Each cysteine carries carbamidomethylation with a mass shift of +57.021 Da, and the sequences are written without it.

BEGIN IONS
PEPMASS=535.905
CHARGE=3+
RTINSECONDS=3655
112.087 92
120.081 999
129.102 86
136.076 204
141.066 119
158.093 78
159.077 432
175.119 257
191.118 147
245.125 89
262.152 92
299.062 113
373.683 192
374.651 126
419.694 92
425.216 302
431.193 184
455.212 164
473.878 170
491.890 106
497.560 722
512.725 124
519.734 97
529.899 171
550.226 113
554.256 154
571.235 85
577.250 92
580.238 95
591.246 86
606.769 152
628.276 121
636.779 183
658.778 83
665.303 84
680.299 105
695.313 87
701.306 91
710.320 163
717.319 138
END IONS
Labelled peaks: -
Assignment: unknown
Neutral mass: 1604.693 Da

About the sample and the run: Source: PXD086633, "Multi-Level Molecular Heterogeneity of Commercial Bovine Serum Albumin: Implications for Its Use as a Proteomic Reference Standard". The sample is from Bos taurus. Sample conditions: material: commercial serum albumin preparation; commercial source: Merck-Sigma; extract: reduced, carbamidomethylated, trypsin digest. Digestion protease: trypsin. The peptide ions were fragmented by HCD; the mass spectrometer was Q Exactive.